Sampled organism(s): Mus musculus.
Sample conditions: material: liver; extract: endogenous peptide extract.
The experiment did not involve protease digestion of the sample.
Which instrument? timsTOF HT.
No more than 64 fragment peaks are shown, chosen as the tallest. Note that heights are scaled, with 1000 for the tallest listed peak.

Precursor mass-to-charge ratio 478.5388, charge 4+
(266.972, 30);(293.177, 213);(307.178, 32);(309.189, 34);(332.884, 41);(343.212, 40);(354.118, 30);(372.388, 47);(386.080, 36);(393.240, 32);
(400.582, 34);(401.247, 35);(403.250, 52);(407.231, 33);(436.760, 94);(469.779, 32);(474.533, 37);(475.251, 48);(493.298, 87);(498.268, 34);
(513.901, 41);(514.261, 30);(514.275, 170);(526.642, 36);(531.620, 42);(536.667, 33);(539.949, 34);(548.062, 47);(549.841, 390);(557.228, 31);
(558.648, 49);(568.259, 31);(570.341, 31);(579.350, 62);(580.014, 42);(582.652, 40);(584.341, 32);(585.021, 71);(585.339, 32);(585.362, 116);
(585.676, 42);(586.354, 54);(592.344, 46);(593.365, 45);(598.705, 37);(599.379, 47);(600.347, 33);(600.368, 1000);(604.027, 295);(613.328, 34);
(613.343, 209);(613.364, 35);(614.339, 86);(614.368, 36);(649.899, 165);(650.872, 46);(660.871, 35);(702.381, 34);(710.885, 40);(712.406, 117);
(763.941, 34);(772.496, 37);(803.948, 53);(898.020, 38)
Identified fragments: b(6)++ (307.178), y(10)+++ (400.582), b(8)++ (407.231), y(7)++ (436.760), y(8)++ (493.298), b(5) (514.275), y(9)++ (549.841), y(15)+++ (585.021), y(10)++ (600.368), y(16)+++ (604.027), b(6) (613.343), y(11)++ (649.899), b(7) (712.406)
Call: TGARQVVTLLNELKRRG - confident, 99%
Theoretical neutral mass: 1910.1174 Da | Mass error: +4.6 ppm | Intensity explained: 54% | Order not fixed by the main ion series: A3-Q5, N11-G17